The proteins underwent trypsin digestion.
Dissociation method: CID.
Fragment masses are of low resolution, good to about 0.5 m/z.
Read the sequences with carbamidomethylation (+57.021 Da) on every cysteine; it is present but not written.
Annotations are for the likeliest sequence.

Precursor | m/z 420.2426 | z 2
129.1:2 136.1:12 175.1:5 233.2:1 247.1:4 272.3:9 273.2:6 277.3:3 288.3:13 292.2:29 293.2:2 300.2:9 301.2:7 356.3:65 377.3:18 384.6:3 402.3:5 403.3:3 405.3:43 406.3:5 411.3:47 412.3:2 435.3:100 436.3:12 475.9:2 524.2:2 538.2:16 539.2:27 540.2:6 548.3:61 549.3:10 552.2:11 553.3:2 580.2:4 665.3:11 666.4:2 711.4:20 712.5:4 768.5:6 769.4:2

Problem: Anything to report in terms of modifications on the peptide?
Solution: Nope.

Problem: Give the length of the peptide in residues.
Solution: 7 residues long.

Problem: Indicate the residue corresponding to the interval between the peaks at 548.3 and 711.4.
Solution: The match is tyrosine (Y): gap 163.1, residue mass 163.1.

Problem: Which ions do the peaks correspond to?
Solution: 129.1 -> b2, 136.1 -> imm. Y, 175.1 -> y1, 288.3 -> y2, 292.2 -> b3, 356.3 -> y5^2+, 405.3 -> b4, 406.3 -> b4 isotope, 411.3 -> precursor-H2O^2+, 435.3 -> y3, 436.3 -> y3 isotope, 548.3 -> y4, 549.3 -> y4 isotope, 552.2 -> b5, 553.3 -> b5 isotope, 665.3 -> b6, 666.4 -> b6 isotope, 711.4 -> y5, 712.5 -> y5 isotope, 768.5 -> y6, 769.4 -> y6 isotope

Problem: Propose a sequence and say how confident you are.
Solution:
1. AGYLFLR: 99%

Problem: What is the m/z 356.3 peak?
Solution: What appears at m/z 356.3 is y5^2+, namely the last 5 residues (YLFLR), charge 2+.

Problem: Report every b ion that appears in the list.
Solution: b2, b3, b4, b5 and b6.

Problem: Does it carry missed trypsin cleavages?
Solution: It has none.

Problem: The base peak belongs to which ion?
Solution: m/z 435.3 represents y3, namely the last 3 residues (FLR), charge 1+.